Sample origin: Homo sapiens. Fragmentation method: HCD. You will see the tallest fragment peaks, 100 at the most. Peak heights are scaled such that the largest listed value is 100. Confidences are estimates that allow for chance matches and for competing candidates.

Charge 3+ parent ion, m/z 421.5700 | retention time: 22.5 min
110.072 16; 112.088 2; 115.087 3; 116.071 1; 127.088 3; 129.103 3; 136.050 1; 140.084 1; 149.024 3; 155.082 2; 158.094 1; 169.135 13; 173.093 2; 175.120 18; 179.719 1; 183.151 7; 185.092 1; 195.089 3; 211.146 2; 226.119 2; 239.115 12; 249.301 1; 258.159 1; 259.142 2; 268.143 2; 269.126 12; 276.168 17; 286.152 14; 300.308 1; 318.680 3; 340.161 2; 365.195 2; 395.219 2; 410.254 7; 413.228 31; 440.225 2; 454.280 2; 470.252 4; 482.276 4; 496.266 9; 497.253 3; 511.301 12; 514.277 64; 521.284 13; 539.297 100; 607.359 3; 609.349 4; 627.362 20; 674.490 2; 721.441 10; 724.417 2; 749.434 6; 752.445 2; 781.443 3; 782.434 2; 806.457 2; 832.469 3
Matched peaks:
- y1 +R, 175.120
- y2 +T, 276.168
- y3 +H, 413.228
- y4 +T, 514.277
- y5 +L, 627.362
- y6 +P, 724.417
- y7 +G, 781.443
- b2 +ER, 286.152
- b4 +PV, 482.276
- b5 +G, 539.297
- b6++ +P, 318.680
- b7 +L, 749.434
- y1-NH3, 158.094
- y2-NH3, 259.142
- y3-H2O, 395.219
- y4-H2O, 496.266
- y4-NH3, 497.253
- y5-H2O, 609.349
- b2-H2O, 268.143
- b2-NH3, 269.126
- b3-H2O, 365.195
- b5-H2O, 521.284
- b8-H2O, 832.469
- a2, 258.159
- a4, 454.280
- a5, 511.301
- a7, 721.441
- internal GP-CO, 127.088
- internal GP, 155.082
- internal PL-CO, 183.151
- internal PL, 211.146
- internal TH, 239.115
- internal RPVG, 410.254
- imm. H, 110.072
- imm. R-NH3, 112.088
Assignment: ERPVGPLTHTR [90%]
Modified residues: none; Calculated monoisotopic mass: 1261.6891 Da; Share of listed intensity explained: 89%; Bond coverage: 8 of 10; Source protein: SH3 domain-containing kinase-binding protein 1 (SH3KBP1, Q96B97); Residues: 423-433; Neutral mass: 1261.688 Da; Order taken from the database: E1-R2, P3-V4